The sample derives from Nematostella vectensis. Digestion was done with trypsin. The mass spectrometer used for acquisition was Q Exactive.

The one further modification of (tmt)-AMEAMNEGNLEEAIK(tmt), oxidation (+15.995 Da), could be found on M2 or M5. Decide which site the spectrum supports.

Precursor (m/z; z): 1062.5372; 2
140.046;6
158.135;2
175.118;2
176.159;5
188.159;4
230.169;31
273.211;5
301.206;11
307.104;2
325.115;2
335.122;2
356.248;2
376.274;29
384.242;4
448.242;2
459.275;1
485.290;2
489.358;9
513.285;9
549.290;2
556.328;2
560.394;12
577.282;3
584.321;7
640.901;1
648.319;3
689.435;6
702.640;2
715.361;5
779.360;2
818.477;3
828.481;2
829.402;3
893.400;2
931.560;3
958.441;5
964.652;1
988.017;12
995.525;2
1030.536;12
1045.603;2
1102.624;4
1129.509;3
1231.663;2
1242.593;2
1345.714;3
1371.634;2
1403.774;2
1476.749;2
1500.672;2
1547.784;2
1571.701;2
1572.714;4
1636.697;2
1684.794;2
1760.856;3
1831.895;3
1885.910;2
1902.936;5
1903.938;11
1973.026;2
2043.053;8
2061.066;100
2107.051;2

b3 at 577.282, b4 at 648.319 and y11 at 1476.749 can be explained by M2 but not by M5. The modification sits at M2, so the peptide is (tmt)-AM(ox)EAMNEGNLEEAIK(tmt).

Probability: 99%
Ions assigned: 376.274 [y1]; 489.358 [y2]; 560.394 [y3]; 689.435 [y4]; 818.477 [y5]; 931.560 [y6]; 1045.603 [y7]; 1102.624 [y8]; 1231.663 [y9]; 1345.714 [y10]; 1476.749 [y11]; 1547.784 [y12]; 301.206 [b1]; 448.242 [b2]; 577.282 [b3]; 648.319 [b4]; 779.360 [b5]; 893.400 [b6]; 384.242 [b2-CH4SO]; 513.285 [b3-CH4SO]; 584.321 [b4-CH4SO]; 715.361 [b5-CH4SO]; 829.402 [b6-CH4SO]; 958.441 [b7-CH4SO]; 1129.509 [b9-CH4SO]; 1242.593 [b10-CH4SO]; 1371.634 [b11-CH4SO]; 1500.672 [b12-CH4SO]; 1684.794 [b14-CH4SO]; 273.211 [a1]; 549.290 [a3]; 1030.536 [parent-CH4SO^2]; 230.169 [whole tag]